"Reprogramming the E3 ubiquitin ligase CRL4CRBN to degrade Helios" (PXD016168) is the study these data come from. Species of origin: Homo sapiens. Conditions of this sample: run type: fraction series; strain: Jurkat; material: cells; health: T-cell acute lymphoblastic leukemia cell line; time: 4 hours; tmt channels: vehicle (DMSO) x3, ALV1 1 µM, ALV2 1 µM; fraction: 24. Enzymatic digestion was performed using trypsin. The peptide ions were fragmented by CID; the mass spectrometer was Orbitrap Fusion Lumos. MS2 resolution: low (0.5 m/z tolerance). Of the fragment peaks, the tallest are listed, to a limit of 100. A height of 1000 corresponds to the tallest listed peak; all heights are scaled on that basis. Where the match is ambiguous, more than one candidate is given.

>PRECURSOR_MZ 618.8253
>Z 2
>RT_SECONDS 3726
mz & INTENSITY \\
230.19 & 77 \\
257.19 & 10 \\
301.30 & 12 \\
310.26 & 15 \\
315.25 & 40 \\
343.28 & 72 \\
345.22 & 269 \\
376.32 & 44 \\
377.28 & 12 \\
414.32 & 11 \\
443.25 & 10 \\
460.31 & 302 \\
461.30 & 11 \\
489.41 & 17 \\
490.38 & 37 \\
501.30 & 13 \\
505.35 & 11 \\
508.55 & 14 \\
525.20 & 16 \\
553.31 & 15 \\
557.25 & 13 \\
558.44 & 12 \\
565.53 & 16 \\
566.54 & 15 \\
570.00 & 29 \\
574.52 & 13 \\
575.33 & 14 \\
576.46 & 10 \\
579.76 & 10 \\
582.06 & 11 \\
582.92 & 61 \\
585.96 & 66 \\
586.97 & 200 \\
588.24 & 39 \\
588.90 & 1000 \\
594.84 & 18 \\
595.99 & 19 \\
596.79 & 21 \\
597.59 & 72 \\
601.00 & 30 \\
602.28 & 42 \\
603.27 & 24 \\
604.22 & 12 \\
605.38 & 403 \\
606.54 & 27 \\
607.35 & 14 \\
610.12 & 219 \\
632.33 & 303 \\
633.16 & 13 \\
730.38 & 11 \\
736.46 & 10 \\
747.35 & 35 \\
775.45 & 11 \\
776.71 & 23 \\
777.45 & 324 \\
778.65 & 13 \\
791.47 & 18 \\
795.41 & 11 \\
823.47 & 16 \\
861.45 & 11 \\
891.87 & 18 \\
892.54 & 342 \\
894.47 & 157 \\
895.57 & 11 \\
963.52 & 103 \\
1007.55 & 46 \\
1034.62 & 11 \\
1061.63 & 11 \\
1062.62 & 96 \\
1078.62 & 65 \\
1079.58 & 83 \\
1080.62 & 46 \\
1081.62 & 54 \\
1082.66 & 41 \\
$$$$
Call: (+229.16)-IFDGDDAVR (0.99)
Molecular formula: C51[13C]4H86N13[15N]O18
Matched intensity: 52%
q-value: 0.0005
From protein: Diacylglycerol kinase theta (DGKQ, P52824)
Organism: Homo sapiens
Neutral mass: 1235.636 Da
Peak assignments: 315.25 a1; 343.28 b1; 345.22 y3; 460.31 y4; 461.30 y4 M+1; 490.38 b2; 605.38 b3; 606.54 b3 M+1; 610.12 precursor-H2O^2; 632.33 y6; 633.16 y6 M+1; 747.35 y7; 777.45 b5; 892.54 b6; 894.47 y8; 895.57 y8 M+1; 963.52 b7; 1062.62 b8